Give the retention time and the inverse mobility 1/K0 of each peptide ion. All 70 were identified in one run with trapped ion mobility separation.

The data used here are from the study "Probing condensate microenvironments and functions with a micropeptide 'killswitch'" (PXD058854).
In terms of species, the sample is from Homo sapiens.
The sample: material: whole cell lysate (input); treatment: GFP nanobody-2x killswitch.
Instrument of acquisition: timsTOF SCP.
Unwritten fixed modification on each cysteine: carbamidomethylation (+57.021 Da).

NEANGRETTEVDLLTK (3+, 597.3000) RT 26.6 min; 1/K0 = 0.809
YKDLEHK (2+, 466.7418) RT 11.8 min; 1/K0 = 0.791
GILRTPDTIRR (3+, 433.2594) RT 20.4 min; 1/K0 = 0.743
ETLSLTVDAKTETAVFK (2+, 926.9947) RT 39.4 min; 1/K0 = 1.235
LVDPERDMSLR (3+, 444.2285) RT 27.2 min; 1/K0 = 0.759
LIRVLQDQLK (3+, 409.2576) RT 30.5 min; 1/K0 = 0.743
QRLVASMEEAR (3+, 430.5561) RT 18.8 min; 1/K0 = 0.760
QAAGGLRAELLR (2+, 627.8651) RT 27.3 min; 1/K0 = 0.979
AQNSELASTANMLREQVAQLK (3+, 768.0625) RT 46.8 min; 1/K0 = 1.019
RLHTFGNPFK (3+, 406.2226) RT 24.6 min; 1/K0 = 0.785
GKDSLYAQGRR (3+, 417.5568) RT 11.3 min; 1/K0 = 0.735
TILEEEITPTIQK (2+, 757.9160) RT 37.3 min; 1/K0 = 1.054
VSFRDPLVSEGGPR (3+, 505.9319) RT 32.1 min; 1/K0 = 0.792
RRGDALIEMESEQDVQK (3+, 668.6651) RT 24.1 min; 1/K0 = 0.852
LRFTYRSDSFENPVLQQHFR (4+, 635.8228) RT 37.6 min; 1/K0 = 0.932
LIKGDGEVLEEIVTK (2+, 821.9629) RT 39.4 min; 1/K0 = 1.072
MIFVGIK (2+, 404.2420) RT 37.7 min; 1/K0 = 0.747
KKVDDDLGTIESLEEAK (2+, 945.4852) RT 32.5 min; 1/K0 = 1.124
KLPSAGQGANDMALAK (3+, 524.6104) RT 22.6 min; 1/K0 = 0.816
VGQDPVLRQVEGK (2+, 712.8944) RT 23.2 min; 1/K0 = 0.988
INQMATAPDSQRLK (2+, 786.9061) RT 17.9 min; 1/K0 = 1.095
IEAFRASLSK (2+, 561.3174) RT 23.4 min; 1/K0 = 0.897
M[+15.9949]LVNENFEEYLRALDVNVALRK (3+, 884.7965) RT 54.0 min; 1/K0 = 1.094
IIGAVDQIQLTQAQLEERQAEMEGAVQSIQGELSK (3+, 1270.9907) RT 57.9 min; 1/K0 = 1.218
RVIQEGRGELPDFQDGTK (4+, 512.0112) RT 25.8 min; 1/K0 = 0.847
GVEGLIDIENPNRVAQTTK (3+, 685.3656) RT 37.3 min; 1/K0 = 0.869
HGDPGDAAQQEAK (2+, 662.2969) RT 11.0 min; 1/K0 = 0.939
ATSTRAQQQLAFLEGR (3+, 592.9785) RT 32.1 min; 1/K0 = 0.877
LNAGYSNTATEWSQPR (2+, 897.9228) RT 27.7 min; 1/K0 = 1.095
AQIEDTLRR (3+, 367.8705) RT 17.3 min; 1/K0 = 0.692
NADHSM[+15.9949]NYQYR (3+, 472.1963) RT 11.6 min; 1/K0 = 0.762
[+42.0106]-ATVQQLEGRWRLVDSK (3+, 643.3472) RT 42.2 min; 1/K0 = 0.889
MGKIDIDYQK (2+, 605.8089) RT 22.9 min; 1/K0 = 0.936
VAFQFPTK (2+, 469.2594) RT 34.1 min; 1/K0 = 0.786
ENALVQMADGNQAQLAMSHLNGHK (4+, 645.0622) RT 39.1 min; 1/K0 = 0.890
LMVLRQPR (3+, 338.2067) RT 21.5 min; 1/K0 = 0.698
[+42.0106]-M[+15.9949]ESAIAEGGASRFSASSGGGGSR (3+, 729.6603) RT 26.4 min; 1/K0 = 1.030
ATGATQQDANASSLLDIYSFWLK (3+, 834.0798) RT 62.7 min; 1/K0 = 1.058
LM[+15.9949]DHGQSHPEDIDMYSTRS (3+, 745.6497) RT 20.0 min; 1/K0 = 0.929
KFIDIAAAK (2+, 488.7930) RT 25.4 min; 1/K0 = 0.842
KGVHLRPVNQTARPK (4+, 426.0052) RT 11.7 min; 1/K0 = 0.759
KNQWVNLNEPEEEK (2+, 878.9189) RT 26.0 min; 1/K0 = 1.075
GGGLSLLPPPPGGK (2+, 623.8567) RT 38.9 min; 1/K0 = 0.920
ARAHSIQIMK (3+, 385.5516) RT 14.8 min; 1/K0 = 0.744
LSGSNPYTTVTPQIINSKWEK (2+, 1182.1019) RT 39.4 min; 1/K0 = 1.294
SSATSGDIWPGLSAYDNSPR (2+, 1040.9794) RT 41.9 min; 1/K0 = 1.184
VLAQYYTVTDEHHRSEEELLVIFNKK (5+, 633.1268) RT 41.3 min; 1/K0 = 0.878
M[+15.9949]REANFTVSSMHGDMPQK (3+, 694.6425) RT 23.2 min; 1/K0 = 0.963
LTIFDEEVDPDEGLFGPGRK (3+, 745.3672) RT 49.0 min; 1/K0 = 0.969
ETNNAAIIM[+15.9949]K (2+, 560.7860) RT 16.1 min; 1/K0 = 0.883
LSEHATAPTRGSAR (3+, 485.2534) RT 11.2 min; 1/K0 = 0.820
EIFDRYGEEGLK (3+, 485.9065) RT 28.0 min; 1/K0 = 0.782
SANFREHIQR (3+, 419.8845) RT 12.8 min; 1/K0 = 0.725
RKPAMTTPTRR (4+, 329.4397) RT 10.8 min; 1/K0 = 0.675
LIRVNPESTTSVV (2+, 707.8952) RT 33.2 min; 1/K0 = 0.984
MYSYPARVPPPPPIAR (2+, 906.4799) RT 34.4 min; 1/K0 = 1.142
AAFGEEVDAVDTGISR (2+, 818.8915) RT 35.2 min; 1/K0 = 1.056
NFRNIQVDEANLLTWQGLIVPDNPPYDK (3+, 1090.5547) RT 56.7 min; 1/K0 = 1.089
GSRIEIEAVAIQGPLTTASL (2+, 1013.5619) RT 51.7 min; 1/K0 = 1.197
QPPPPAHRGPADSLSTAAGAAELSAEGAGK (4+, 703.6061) RT 30.1 min; 1/K0 = 0.972
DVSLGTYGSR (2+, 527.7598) RT 22.6 min; 1/K0 = 0.852
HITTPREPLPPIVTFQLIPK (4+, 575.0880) RT 50.8 min; 1/K0 = 0.916
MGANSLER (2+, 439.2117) RT 14.7 min; 1/K0 = 0.784
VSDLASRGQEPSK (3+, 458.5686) RT 12.1 min; 1/K0 = 0.735
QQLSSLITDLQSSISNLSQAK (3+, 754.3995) RT 61.9 min; 1/K0 = 1.023
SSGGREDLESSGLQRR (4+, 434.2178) RT 14.0 min; 1/K0 = 0.749
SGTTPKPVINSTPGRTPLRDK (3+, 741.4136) RT 18.7 min; 1/K0 = 0.981
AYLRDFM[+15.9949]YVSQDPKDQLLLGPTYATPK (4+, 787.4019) RT 43.7 min; 1/K0 = 1.033
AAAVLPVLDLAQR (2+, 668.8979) RT 49.1 min; 1/K0 = 0.963
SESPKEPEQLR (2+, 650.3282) RT 13.8 min; 1/K0 = 0.922